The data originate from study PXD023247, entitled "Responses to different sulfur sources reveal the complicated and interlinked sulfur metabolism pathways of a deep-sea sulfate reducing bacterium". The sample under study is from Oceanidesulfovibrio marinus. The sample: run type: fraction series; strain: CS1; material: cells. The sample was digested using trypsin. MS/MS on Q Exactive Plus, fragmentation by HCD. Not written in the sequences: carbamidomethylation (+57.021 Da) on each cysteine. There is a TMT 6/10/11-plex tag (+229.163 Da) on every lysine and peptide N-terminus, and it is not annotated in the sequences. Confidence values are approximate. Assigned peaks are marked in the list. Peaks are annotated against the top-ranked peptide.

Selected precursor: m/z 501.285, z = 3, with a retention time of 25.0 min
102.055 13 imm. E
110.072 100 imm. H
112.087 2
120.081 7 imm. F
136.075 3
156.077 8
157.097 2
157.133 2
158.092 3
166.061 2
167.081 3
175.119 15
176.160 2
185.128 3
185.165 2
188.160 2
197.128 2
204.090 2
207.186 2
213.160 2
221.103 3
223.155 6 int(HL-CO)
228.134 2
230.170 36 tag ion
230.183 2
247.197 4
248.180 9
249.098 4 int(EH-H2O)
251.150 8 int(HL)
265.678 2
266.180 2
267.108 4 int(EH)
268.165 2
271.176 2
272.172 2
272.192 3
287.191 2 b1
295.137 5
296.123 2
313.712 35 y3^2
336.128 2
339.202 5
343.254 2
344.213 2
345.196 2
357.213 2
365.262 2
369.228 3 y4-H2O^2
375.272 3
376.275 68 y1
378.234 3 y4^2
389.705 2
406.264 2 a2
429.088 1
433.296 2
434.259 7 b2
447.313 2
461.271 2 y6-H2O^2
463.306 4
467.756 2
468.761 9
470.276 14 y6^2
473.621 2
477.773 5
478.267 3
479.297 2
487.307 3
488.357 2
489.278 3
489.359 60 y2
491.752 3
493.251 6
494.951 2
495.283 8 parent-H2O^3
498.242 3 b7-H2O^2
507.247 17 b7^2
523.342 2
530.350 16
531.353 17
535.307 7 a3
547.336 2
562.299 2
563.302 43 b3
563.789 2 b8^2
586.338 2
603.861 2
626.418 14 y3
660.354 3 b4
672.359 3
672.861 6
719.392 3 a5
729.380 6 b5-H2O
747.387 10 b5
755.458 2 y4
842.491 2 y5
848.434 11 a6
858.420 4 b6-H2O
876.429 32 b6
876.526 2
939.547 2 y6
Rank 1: GFEPSEHLK
Conf.: 0.99
Explained intensity: 71%
Cleavages seen: 8 of 8
Source protein: Ribosome hibernation promoting factor (raiA, A0A6P1ZEK0)
Measured neutral mass: 1500.833 Da
Stretches of unproven order: none